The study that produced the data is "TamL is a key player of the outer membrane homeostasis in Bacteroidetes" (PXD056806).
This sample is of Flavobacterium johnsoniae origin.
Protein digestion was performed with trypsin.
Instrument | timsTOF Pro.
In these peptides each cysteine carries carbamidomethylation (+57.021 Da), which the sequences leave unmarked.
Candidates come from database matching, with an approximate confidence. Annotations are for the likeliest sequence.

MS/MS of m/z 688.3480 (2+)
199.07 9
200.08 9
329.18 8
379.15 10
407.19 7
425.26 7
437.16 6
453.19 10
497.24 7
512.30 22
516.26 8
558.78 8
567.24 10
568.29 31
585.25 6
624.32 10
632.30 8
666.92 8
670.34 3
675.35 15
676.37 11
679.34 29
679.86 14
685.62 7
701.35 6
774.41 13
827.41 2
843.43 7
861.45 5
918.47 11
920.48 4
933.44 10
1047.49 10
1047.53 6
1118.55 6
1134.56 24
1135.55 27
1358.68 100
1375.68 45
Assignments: 679.34 is prec-H2O++ | 1134.56 is y10 | 512.30 is y4 | 675.35 is y5 | 774.41 is y6 | 918.47 is y8 | 624.32 is y11++ | 933.44 is b9-H2O | 329.18 is b3 | 558.78 is y10-H2O++ | 497.24 is b5-H2O | 407.19 is int GSVY | 425.26 is y3 | 843.43 is y7-H2O | 1047.53 is y9 | 701.35 is b7 | 585.25 is b6-NH3 | 861.45 is y7
Interpretation: QISEGSVYSHIR (confidence 99%)
Share of listed intensity explained: 37% | From protein: DNA-binding protein (BKM63_14105, A0A1J7CQ99) | Organism: Flavobacterium johnsoniae | Neutral mass: 1374.681 Da